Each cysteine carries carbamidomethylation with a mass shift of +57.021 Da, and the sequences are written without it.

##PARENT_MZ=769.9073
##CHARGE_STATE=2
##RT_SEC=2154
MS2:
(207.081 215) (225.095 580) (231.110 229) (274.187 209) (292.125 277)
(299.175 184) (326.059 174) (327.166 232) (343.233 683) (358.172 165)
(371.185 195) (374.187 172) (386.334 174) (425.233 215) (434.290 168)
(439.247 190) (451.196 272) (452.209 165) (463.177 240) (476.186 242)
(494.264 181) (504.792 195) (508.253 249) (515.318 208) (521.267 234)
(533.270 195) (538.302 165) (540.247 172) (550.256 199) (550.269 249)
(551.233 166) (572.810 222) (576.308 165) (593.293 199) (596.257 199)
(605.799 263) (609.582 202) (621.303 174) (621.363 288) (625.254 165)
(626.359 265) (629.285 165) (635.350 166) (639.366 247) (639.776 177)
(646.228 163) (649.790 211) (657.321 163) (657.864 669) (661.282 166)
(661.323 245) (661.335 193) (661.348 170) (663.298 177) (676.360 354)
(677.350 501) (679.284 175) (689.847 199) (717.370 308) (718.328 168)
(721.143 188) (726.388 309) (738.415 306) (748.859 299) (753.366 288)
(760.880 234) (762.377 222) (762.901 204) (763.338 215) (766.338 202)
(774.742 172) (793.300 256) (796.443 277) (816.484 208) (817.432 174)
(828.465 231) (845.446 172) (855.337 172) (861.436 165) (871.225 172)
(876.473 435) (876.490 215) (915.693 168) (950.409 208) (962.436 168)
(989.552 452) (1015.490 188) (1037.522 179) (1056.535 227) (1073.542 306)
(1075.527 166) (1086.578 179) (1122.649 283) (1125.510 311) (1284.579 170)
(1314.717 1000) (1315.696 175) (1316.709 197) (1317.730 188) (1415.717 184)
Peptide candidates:
#1 SHPEVITVFGEPVK, 0.99
Mods: none; Elemental formula: C71H111N17O21; Error: -9.1 ppm; Matched intensity: 22%; Neutral mass: 1537.800 Da
Peak annotations: 225.10 is b2; 343.23 is y3; 439.25 is internal-PEVI; 451.20 is b4; 550.26 is b5; 639.37 is internal-PEVITV; 657.86 is y12^2+; 676.36 is y6; 726.39 is y13^2+; 845.45 is b8-H2O; 876.49 is y8; 989.55 is y9; 1314.72 is y12

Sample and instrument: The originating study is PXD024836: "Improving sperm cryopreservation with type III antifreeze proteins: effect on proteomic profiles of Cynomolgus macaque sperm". The sample: organism: Macaca fascicularis; material: sperm. Cleaved with trypsin. Data acquired on timsTOF Pro.